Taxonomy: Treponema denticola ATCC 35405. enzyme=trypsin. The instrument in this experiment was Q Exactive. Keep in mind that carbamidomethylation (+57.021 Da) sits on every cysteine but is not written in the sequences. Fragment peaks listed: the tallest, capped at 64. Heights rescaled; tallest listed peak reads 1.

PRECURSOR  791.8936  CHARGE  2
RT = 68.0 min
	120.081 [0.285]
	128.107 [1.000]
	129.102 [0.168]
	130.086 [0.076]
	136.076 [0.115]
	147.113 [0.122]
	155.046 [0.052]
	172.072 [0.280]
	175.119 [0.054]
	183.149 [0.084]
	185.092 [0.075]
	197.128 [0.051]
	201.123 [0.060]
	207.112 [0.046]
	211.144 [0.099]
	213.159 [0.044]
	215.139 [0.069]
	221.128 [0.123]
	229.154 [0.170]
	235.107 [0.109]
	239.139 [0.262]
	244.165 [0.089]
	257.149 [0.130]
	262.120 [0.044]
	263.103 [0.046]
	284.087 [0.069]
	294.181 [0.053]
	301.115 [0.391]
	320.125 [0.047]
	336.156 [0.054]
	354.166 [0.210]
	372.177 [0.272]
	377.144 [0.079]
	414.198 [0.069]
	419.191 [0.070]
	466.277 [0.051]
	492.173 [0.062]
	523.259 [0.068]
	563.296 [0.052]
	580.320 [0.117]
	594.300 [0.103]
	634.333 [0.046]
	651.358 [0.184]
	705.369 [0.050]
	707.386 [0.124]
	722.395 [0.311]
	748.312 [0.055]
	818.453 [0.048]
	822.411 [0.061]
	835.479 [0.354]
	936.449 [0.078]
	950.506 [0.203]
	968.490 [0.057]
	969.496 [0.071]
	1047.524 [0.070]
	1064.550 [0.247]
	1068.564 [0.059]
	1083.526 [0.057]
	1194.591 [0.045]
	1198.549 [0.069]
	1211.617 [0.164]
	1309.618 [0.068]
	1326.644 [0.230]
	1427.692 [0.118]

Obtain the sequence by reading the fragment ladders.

In neutral form, the 2+ precursor at m/z 791.8936 has a mass of 1581.773 Da.

y series (read from the C-terminus; start 19.018, water plus a proton):
y1 147.113: +128.095 = K
y3 466.277: +319.164 = a gap, perhaps R + Y
y4 580.320: +114.043 = N
y5 651.358: +71.038 = A
y6 722.395: +71.037 = A
y7 835.479: +113.084 = L/I
y8 950.506: +115.027 = D
y9 1064.550: +114.044 = N
y10 1211.617: +147.067 = F
y11 1326.644: +115.027 = D
y12 1427.692: +101.048 = T
Mass difference, last y ion to MH+: 155.09 = L/I with the terminal +42.01

From a start of one proton (1.007), the b ions read from the N-terminal end:
b2 257.149: +256.142 = a gap, perhaps K + Q
b3 372.177: +115.028 = D
b? 748.312: +376.135 = a gap (residues unknown)

Reading, N- to C-terminus: [Acetyl]-LTDFNDLAAN[319.164 Da]K (unresolved stretches are given as masses). Read L as L or I.

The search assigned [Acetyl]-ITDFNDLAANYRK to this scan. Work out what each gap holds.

319.164 = YR (calculated 319.164)
Total: 1581.779 Da calculated, 1581.773 Da from the precursor.

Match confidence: 90%
Peak annotations: {"120.081": "imm. F", "128.107": "a1", "129.102": "y1-H2O", "130.086": "y1-NH3", "136.076": "imm. Y", "147.113": "y1", "229.154": "a2", "235.107": "internal DF-CO", "239.139": "b2-H2O", "257.149": "b2", "262.120": "internal FN", "263.103": "internal DF", "354.166": "b3-H2O", "372.177": "b3", "377.144": "internal DFN", "414.198": "internal NDLA", "466.277": "y3", "492.173": "internal DFND", "563.296": "y4-NH3", "580.320": "y4", "634.333": "y5-NH3", "651.358": "y5", "705.369": "y6-NH3", "722.395": "y6", "748.312": "b6", "818.453": "y7-NH3", "835.479": "y7", "950.506": "y8", "1047.524": "y9-NH3", "1064.550": "y9", "1194.591": "y10-NH3", "1211.617": "y10", "1309.618": "y11-NH3", "1326.644": "y11", "1427.692": "y12"}